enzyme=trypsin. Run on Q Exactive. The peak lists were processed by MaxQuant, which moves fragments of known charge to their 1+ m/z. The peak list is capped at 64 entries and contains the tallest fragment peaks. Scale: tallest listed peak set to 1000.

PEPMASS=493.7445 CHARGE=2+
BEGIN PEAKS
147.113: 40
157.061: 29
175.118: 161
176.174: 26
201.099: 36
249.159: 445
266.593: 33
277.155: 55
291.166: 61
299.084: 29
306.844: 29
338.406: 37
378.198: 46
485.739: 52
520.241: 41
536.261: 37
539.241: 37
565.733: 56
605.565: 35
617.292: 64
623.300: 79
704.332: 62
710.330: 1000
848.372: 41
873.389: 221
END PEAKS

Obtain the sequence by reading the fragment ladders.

The neutral mass of the precursor (m/z 493.7445, 2+) is 985.474 Da.

y ladder (C-terminus first), start = water + proton (19.018):
y1 147.113: +128.095 = K
y3 291.166: +144.053 = a gap (could be G + S, in either order)
y4 378.198: +87.032 = S
y6 536.261: +158.063 = a gap (could be A + S, or G + T, in either order)
y7 623.300: +87.039 = S
y8 710.330: +87.030 = S
y9 873.389: +163.059 = Y
Gap from the last y ion to MH+: 113.09 = L/I

Together the steps give LYSS<gap 158.063>S<gap 144.053>K, with each open stretch written as its mass. L stands for leucine or isoleucine, which have the same mass.

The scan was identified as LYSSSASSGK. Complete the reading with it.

158.063 Da is SA, whose residues add up to 158.069.
144.053 Da is SG, whose residues add up to 144.053.
Peptide mass: 985.472 Da (calculated).

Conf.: 0.99
Peak annotations:
- 147.11: y1
- 249.16: a2
- 277.16: b2
- 291.17: y3
- 378.20: y4
- 520.24: b5-H2O
- 536.26: y6
- 623.30: y7
- 710.33: y8
- 873.39: y9